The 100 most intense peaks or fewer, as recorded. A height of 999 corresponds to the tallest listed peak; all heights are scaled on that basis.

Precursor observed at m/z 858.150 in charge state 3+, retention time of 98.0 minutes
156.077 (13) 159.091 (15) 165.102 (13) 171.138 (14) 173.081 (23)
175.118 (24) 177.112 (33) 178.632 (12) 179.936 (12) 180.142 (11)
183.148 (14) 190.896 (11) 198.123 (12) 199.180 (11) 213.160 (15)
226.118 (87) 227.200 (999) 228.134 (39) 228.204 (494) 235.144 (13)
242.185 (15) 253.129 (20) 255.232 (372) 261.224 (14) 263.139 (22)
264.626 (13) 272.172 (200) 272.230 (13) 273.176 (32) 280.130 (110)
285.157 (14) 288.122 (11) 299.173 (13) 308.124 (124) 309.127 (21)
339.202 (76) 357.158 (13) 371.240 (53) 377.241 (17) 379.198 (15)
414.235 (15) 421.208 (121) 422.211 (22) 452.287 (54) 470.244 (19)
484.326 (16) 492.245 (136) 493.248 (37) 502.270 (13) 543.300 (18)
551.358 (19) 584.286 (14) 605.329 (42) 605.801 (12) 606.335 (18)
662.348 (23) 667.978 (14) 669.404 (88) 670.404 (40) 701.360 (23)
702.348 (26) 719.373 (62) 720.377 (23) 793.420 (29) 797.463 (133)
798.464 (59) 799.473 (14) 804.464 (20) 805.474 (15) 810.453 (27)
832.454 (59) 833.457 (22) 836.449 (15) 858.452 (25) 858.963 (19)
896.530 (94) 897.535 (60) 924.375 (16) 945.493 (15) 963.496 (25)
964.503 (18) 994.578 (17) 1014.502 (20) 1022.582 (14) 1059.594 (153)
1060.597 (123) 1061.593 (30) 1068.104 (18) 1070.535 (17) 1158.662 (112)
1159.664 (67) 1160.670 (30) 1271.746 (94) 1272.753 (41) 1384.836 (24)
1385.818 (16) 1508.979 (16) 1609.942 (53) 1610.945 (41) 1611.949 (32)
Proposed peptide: [Carbamidomethyl]-SYLALGGIMPQILVYVQGQLVPR
Confidence: 75%
Measured neutral mass: 2571.428 Da
Matched peaks:
175.118 → y1
198.123 → int. PQ-CO
213.160 → int. LV
226.118 → int. PQ
228.134 → int. VQ
235.144 → int. VY-CO
263.139 → int. VY
272.172 → y2
273.176 → y2 iso1
280.130 → a2
285.157 → int. VQG
299.173 → int. GQL
308.124 → b2
309.127 → b2 iso1
339.202 → int. PQI
357.158 → int. MPQ
371.240 → y3
421.208 → b3
422.211 → b3 iso1
452.287 → int. PQIL
470.244 → int. IMPQ
484.326 → y4
492.245 → b4
493.248 → b4 iso1
551.358 → int. PQILV
605.329 → b5
606.335 → b5 iso1
662.348 → b6
669.404 → y6
670.404 → y6 iso1
701.360 → b7-H2O
719.373 → b7
720.377 → b7 iso1
797.463 → y7
798.464 → y7 iso1
799.473 → y7 iso2
804.464 → a8
805.474 → a8 iso1
832.454 → b8
833.457 → b8 iso1
896.530 → y8
897.535 → y8 iso1
945.493 → b9-H2O
963.496 → b9
964.503 → b9 iso1
1059.594 → y9
1060.597 → y9 iso1
1061.593 → y9 iso2
1068.104 → y20-NH3²⁺
1158.662 → y10
1159.664 → y10 iso1
1160.670 → y10 iso2
1271.746 → y11
1272.753 → y11 iso1
1384.836 → y12
1609.942 → y14
1610.945 → y14 iso1
1611.949 → y14 iso2

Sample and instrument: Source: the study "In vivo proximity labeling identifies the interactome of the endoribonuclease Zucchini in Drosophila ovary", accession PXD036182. The sample was sourced from Drosophila melanogaster. Conditions of this sample: material: ovary; genotype: transgenic Zucchini-TurboID; treatment: bait: Zucchini-TurboID; extract: streptavidin-enriched biotinylated peptides. Peptides were generated by digestion with trypsin. Fragment spectra were generated by HCD and measured on Orbitrap Eclipse.